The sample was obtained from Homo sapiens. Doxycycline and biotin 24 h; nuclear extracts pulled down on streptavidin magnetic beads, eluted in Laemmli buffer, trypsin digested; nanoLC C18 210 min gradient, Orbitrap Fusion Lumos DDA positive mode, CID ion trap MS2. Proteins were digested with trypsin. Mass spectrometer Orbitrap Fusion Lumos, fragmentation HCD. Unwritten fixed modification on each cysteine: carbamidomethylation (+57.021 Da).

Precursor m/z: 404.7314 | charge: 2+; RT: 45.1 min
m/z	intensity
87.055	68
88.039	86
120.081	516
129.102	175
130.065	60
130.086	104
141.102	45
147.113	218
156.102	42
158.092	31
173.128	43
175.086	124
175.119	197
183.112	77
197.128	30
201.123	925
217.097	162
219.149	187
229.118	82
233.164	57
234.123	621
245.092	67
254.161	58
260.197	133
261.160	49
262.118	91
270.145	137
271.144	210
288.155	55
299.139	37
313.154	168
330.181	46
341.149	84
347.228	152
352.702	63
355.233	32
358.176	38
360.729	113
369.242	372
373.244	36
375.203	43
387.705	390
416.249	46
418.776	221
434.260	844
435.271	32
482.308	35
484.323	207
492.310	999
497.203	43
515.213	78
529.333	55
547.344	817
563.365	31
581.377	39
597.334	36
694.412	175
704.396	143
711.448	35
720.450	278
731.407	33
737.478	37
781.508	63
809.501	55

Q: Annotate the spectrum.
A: 87.055 a1 | 120.081 immonium F | 129.102 y1-18 | 130.086 y1-17 | 147.113 y1 | 234.123 a2 | 245.092 b2-17 | 260.197 y2 | 262.118 b2 | 270.145 int. LSS-18 | 288.155 int. LSS | 347.228 y3 | 358.176 b3-17 | 375.203 b3 | 416.249 y4-18 | 434.260 y4 | 529.333 y5-18 | 547.344 y5 | 694.412 y6

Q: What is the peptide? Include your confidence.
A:
* NFLSSLK [95%]
* NFISSLK [5%]
The sequence fits with Ile and with Leu.